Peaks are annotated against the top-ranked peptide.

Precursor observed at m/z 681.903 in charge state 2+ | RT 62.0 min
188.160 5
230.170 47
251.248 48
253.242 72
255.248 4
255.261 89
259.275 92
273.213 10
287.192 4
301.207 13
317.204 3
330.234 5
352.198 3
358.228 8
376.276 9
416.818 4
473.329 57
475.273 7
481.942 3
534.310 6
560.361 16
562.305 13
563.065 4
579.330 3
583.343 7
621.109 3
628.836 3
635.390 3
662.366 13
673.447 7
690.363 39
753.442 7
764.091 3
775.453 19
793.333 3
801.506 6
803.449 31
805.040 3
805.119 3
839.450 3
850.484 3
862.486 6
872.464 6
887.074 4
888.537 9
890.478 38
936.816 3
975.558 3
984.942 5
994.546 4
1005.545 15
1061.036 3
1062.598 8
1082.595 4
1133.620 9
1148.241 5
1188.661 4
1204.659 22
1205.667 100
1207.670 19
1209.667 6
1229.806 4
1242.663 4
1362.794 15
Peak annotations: 473.329 = y2 | 230.170 = whole tag | 690.363 = b5 | 890.478 = b7 | 803.449 = b6 | 775.453 = a6 | 560.361 = y3 | 1362.794 = parent | 301.207 = b1 | 662.366 = a5 | 562.305 = b4 | 273.213 = a1 | 376.276 = y1 | 888.537 = y6 | 1062.598 = y8 | 673.447 = y4 | 475.273 = b3 | 872.464 = b7-H2O | 862.486 = a7 | 534.310 = a4 | 801.506 = y5 | 975.558 = y7
Candidates, best first:
1) [TMT6plex]-ASSSQLSPK[TMT6plex] 99%
Modifications: a TMT 6/10/11-plex tag on the N-terminus and a TMT 6/10/11-plex tag on K9
Bonds covered: 8 of 8
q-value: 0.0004
Source protein: Paramyosin (catchin, Q9U0S5)
Residues: 59-67
Taxon: Mytilus galloprovincialis
Order taken from the database: none

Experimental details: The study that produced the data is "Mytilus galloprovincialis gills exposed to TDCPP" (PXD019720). The biological material was derived from Mytilus galloprovincialis. Recorded for this sample: run type: fraction series; material: gills; mixed conditions: control, solvent control (acetone) and TDCPP 10 µg/L at 7 and 28 days; extract: high pH reversed-phase peptide fraction; fraction: fraction 5. The enzyme used for digestion was trypsin. Analysis was carried out on LTQ Orbitrap Elite.